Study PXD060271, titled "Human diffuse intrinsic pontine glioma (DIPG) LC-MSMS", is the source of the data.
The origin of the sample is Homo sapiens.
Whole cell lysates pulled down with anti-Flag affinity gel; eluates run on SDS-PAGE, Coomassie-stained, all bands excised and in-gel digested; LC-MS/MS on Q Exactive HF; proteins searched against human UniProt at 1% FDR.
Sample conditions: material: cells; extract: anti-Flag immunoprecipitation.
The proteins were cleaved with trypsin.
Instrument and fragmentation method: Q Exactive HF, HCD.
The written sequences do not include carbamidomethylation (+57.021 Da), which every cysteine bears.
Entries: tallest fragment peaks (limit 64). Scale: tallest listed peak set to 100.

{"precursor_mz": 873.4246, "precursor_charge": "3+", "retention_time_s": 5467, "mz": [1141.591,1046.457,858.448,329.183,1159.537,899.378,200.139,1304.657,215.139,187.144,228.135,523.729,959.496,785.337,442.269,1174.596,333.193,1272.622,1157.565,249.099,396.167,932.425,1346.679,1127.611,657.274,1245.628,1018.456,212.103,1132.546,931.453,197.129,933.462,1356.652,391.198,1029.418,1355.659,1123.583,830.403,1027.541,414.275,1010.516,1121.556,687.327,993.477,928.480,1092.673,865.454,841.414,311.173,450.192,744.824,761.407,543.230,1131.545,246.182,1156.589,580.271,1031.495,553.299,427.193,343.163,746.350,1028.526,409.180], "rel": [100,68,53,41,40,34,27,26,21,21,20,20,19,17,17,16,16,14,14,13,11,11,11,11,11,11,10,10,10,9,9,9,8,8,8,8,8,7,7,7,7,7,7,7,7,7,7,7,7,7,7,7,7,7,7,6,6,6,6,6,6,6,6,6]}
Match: [-17.0265]-QHFFNQNFLLTAQSTPNNTVWK, 0.90
PTMs: cyclisation to pyroglutamate on the N-terminus
Share of listed intensity explained: 57%
Cleavages seen: 15 of 21
From protein: NTF2-related export protein 2 (NXT2, Q9NPJ8)
Location: 107-128
Measured neutral mass: 2617.252 Da
Order not shown by the fragments: Q1-H2, Q13-S14, N17-V20, W21-K22
Peaks accounted for:
mz,ion
1046.457,b8
858.448,y7
1159.537,b9
899.378,b7
215.139,internal LT
187.144,internal LT-CO
523.729,b8 2+
959.496,y8
785.337,b6
1174.596,y10
333.193,y2
1272.622,b10
1157.565,y10-NH3
249.099,b2
396.167,b3
1346.679,y12
657.274,b5
1245.628,y11
1018.456,a8
212.103,internal PN
197.129,internal LT-H2O
1356.652,b11-NH3
1029.418,b8-NH3
1355.659,b11-H2O
830.403,b14 2+
687.327,b11 2+
841.414,y7-NH3
450.192,b7 2+
761.407,y6
543.230,b4
1131.545,a9
1156.589,y10-H2O
580.271,b9 2+
427.193,internal TPNN
1028.526,y9-H2O